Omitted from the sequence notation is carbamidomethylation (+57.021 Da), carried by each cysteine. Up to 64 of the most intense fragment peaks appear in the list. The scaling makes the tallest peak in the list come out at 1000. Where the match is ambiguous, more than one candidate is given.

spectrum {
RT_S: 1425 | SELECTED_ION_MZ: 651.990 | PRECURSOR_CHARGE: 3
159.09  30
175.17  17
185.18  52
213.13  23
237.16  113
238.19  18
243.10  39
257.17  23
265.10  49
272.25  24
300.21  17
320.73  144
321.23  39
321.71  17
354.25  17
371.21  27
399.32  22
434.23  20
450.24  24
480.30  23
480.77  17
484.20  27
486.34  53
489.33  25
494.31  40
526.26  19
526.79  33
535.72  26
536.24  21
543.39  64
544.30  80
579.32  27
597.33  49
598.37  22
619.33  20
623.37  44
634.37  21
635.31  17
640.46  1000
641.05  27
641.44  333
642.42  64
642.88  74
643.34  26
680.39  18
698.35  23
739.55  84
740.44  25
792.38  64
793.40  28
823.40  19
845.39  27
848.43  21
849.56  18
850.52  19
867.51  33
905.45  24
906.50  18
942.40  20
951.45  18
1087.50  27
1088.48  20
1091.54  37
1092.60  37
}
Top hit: TYNAM[+15.9949]TFNQQVPGPTLR (0.99)
Monoisotopic mass: 1952.9414 Da
Intensity explained: 58%
Bond coverage: 12 of 16
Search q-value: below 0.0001
Source protein: Copper-containing nitrite reductase (Nmar_1667, A9A1P8)
Residues: 97-113
Peaks accounted for:
- 175.17: y1
- 237.16: a2
- 265.10: b2
- 272.25: y5^2
- 320.73: y6^2
- 450.24: b4
- 480.30: b8^2
- 486.34: y4
- 543.39: y5
- 544.30: b9^2
- 579.32: b5-H2O
- 597.33: b5
- 598.37: b5 M+1
- 623.37: y6-NH3
- 640.46: y6
- 698.35: b6
- 739.55: y7
- 740.44: y7 M+1
- 845.39: b7
- 867.51: y8
- 1087.50: b9
- 1088.48: b9 M+1
- 1092.60: y10-NH3

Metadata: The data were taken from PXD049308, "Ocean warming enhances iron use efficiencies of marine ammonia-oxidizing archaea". In terms of species, the sample is from Nitrosopumilus maritimus SCM1. Sample conditions: strain: SCM1; material: whole cells; medium: trace metal clean medium with 1 mM ammonia. The proteins were cleaved with trypsin. Measured on Orbitrap Fusion. Expect fragment mass errors of up to 0.5 m/z.